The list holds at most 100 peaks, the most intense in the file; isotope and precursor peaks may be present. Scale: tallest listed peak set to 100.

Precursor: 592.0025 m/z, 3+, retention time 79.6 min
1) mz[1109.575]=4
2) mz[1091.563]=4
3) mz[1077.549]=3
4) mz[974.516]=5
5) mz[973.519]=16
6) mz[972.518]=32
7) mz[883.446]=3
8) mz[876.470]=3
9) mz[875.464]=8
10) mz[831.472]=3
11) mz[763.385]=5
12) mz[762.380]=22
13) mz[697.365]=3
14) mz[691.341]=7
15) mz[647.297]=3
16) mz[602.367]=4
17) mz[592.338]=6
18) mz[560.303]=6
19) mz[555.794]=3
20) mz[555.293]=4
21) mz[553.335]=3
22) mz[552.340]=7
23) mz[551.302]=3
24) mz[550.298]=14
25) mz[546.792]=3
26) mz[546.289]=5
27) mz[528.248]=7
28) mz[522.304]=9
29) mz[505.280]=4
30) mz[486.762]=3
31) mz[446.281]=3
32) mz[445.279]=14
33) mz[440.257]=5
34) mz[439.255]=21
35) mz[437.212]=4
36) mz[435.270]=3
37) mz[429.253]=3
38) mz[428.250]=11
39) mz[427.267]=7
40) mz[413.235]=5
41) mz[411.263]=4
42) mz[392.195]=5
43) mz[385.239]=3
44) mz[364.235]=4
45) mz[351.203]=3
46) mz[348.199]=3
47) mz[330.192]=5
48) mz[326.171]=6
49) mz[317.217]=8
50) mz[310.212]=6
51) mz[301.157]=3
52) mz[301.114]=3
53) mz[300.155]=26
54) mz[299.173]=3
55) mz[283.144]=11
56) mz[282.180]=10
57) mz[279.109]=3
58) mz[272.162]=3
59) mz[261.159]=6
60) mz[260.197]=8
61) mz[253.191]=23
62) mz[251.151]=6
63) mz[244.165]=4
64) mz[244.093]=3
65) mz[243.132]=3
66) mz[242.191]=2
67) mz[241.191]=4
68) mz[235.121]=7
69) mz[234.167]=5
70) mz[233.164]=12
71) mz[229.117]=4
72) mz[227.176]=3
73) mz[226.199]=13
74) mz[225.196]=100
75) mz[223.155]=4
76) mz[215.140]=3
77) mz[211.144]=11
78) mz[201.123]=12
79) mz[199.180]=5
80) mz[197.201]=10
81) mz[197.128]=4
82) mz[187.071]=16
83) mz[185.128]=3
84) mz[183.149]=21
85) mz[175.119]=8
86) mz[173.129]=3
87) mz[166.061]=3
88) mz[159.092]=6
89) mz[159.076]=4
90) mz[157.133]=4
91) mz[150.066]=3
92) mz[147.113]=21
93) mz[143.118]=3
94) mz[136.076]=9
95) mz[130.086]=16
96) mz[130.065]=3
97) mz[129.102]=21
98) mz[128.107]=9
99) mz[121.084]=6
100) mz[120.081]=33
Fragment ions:
147.11 → y1
260.20 → y2
317.22 → y3
445.28 → y4
560.30 → y5
691.34 → y6
762.38 → y7
875.46 → y8
972.52 → y9
486.76 → y9(2+)
1109.58 → y10
555.29 → y10(2+)
253.19 → b2
310.21 → b3
439.26 → b4
552.34 → b5
129.10 → y1-H2O
130.09 → y1-NH3
427.27 → y4-H2O
428.25 → y4-NH3
1091.56 → y10-H2O
546.29 → y10-H2O(2+)
225.20 → a2
411.26 → a4
157.13 → internal-IA-CO
159.08 → internal-GE-CO
183.15 → internal-PI-CO
185.13 → internal-IA
187.07 → internal-GE
199.18 → internal-LI-CO
211.14 → internal-PI
215.14 → internal-EL-CO
223.16 → internal-IH-CO
227.18 → internal-LI
235.12 → internal-HP
243.13 → internal-EL
244.09 → internal-DQ
251.15 → internal-IH
282.18 → internal-PIA
299.17 → internal-QGL
300.16 → internal-IGE
301.11 → internal-DQG
364.24 → internal-LIH
528.25 → internal-PIAMD
226.20 → a2+i
301.16 → internal-IGE+i
429.25 → y4-NH3+i
440.26 → b4+i
446.28 → y4+i
546.79 → y10-H2O(2+)+i
555.79 → y10(2+)+i
763.39 → y7+i
876.47 → y8+i
973.52 → y9+i
974.52 → y9+2i
Plausible peptides: {"[+26.0157]-IIGELIHPIAMDQGLK": "90%"}
PTMs: an acetaldehyde adduct on the N-terminus | Theoretical neutral mass: 1772.9859 Da | Matched intensity: 69% | Bond coverage: 14 of 15 | Precursor neutral mass: 1772.986 Da | Residues the ladder does not order: I1-I2

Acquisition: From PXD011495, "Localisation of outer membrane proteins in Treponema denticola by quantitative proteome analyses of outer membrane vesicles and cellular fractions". Organism: Treponema denticola ATCC 35405. The sample: strain: ATCC 35405. Cleaved with trypsin. Spectrometer: Q Exactive.